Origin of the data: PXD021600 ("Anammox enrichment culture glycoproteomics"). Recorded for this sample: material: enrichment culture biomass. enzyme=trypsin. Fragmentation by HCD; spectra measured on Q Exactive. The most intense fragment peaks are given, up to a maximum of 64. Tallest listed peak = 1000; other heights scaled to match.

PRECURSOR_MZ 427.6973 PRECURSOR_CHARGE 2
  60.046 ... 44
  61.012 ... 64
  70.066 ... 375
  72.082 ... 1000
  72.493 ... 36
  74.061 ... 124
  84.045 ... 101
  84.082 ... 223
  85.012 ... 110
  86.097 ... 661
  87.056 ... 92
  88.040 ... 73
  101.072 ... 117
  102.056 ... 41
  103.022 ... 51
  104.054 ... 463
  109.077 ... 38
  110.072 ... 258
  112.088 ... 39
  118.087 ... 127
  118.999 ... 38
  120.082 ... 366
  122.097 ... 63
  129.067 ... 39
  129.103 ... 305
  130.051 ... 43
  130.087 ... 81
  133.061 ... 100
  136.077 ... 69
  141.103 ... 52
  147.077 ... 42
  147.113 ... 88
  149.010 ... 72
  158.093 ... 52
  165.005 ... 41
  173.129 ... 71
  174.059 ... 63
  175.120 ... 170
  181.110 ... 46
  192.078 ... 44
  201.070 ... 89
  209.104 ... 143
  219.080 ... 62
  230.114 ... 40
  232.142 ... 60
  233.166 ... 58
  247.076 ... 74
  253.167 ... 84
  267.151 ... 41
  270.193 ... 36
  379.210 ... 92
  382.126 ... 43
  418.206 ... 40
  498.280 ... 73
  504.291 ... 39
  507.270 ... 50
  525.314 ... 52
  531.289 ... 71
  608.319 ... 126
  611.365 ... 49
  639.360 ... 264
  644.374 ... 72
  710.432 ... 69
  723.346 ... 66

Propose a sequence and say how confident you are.
MDTQFGR (prob. 99%)

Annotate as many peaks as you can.
175.120 is y1, 232.142 is y2, 379.210 is y3, 507.270 is y4, 608.319 is y5, 723.346 is y6, 247.076 is b2, 158.093 is y1-NH3, 219.080 is a2, 74.061 is imm. T, 84.045 is imm. Q-NH3, 88.040 is imm. D, 101.072 is imm. Q, 104.054 is imm. M, 112.088 is imm. R-NH3, 120.082 is imm. F

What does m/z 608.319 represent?
The peak at m/z 608.319 is the ion y5, which here means the last 5 residues (TQFGR), charge 1+.